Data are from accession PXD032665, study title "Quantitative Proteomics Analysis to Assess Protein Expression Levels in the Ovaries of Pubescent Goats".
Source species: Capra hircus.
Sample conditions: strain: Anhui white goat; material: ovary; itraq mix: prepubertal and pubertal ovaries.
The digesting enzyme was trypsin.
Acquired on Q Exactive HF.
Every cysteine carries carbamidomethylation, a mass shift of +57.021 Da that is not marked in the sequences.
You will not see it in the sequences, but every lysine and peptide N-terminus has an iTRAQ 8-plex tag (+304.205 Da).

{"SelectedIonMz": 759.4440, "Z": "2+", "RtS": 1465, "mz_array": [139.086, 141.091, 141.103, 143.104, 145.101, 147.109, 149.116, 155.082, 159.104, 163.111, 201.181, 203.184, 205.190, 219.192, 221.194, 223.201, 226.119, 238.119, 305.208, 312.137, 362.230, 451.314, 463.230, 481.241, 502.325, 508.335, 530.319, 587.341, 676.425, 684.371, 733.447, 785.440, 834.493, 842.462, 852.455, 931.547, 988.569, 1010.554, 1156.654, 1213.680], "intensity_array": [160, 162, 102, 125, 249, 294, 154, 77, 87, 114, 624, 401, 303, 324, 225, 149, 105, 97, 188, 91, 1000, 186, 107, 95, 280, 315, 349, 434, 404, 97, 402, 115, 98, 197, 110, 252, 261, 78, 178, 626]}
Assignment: GPAGPTGPAGK, 0.99
Elemental formula: C53[13C]14H112N18[15N]2O19
Mass error: -5.8 ppm
Explained intensity: 52%
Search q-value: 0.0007
Measured neutral mass: 1516.873 Da
Ion assignments: 362.230 b1; 587.341 b4; 676.425 y4; 733.447 y5; 530.319 b3; 508.335 y2; 502.325 a3; 988.569 y8; 931.547 y7; 842.462 b7; 305.208 tag ion; 451.314 y1; 1156.654 y10; 785.440 b6; 226.119 internal PAG; 834.493 y6; 481.241 internal PAGPTG; 1010.554 b9; 155.082 internal GP